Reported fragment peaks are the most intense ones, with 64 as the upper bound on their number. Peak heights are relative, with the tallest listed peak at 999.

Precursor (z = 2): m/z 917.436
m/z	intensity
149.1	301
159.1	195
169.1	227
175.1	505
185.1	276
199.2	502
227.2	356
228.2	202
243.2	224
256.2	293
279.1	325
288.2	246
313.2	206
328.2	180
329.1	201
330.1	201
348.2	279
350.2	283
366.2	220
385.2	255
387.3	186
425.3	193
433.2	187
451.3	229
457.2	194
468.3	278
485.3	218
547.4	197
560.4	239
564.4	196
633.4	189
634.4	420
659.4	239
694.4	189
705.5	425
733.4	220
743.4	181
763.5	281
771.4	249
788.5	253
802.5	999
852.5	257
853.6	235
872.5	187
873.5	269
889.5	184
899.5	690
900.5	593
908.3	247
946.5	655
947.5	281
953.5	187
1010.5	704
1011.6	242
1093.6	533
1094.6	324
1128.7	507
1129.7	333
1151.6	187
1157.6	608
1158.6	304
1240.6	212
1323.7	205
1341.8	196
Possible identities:
1) LLSDTM(ox)FGTM(ox)ASC(cam)VIR: confident, 99%
Modifications: oxidation on M6, oxidation on M10 and carbamidomethylation on C13 | Molecular formula: C76H128N20O26S3 | Bond coverage: 11 of 15 | Source protein: RNA-editing substrate-binding complex 8 protein HEAT repeats domain-containing protein (Tb10.6k15.0150, Q389W4) | Position in protein: 314-329 | Protein's organism: Trypanosoma brucei | Observed mass: 1832.857 Da | Order not fixed by the main ion series: S3-M6
Peak assignments:
175.1: y_1
199.2: a_2
227.2: b_2
288.2: y_2
387.3: y_3
547.4: y_4
634.4: y_5
659.4: b_6-18
705.5: y_6
852.5: y_7
908.3: p-18^2
953.5: y_8
1010.5: y_9
1011.6: y_9+i
1157.6: y_10
1158.6: y_10+i

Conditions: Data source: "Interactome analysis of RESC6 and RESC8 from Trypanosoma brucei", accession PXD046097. The biological material was derived from Trypanosoma brucei. Sample conditions: strain: procyclic form 29-13; material: mitochondrial extract; extract: streptavidin pulldown of biotinylated proteins; genotype: RESC8-TurboID, RESC14 RNAi. Digestion protease: trypsin. Fragmentation: HCD; instrument: Orbitrap Fusion Lumos. Fragment tolerance: 0.5 m/z.